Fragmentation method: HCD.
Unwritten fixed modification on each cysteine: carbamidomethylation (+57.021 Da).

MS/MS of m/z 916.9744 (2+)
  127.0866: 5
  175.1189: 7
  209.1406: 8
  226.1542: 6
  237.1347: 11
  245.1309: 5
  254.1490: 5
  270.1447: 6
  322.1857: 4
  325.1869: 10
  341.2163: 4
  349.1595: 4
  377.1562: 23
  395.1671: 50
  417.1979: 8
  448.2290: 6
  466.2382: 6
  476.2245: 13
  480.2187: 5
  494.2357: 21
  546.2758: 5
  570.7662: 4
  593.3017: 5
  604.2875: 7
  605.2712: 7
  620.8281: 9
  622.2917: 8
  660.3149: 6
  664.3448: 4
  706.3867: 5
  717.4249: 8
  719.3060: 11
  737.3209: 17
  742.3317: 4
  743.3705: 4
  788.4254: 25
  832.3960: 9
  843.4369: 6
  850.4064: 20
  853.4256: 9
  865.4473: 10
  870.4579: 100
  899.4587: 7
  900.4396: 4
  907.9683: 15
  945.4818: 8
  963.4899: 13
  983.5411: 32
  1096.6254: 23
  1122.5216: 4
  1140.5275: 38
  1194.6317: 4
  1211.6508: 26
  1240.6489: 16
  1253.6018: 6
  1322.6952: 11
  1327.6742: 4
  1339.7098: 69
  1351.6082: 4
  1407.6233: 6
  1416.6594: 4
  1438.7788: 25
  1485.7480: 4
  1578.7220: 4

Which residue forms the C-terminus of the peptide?
Arginine, i.e. R.

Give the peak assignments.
[(175.1189, "y1 +R"), (322.1857, "y2 +F"), (546.2758, "y4 +SH"), (660.3149, "y5 +N"), (870.4579, "y7 +PI"), (983.5411, "y8 +I"), (1096.6254, "y9 +I"), (1211.6508, "y10 +D"), (1339.7098, "y11 +Q"), (1438.7788, "y12 +V"), (788.4254, "y13^2 +H"), (395.1671, "b3 +EQH"), (494.2357, "b4 +V"), (622.2917, "b5 +Q"), (737.3209, "b6 +D"), (850.4064, "b7 +I"), (963.4899, "b8 +I"), (853.4256, "y7-NH3"), (1194.6317, "y10-NH3"), (1322.6952, "y11-NH3"), (377.1562, "b3-H2O"), (476.2245, "b4-H2O"), (604.2875, "b5-H2O"), (605.2712, "b5-NH3"), (719.3060, "b6-H2O"), (832.3960, "b7-H2O"), (945.4818, "b8-H2O"), (466.2382, "a4"), (907.9683, "precursor-H2O^2"), (209.1406, "int(HV-CO)"), (237.1347, "int(HV)"), (325.1869, "int(PIN)"), (480.2187, "int(HVQD)")]

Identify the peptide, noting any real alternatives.
  EQHVQDIIPINSHFR (0.99)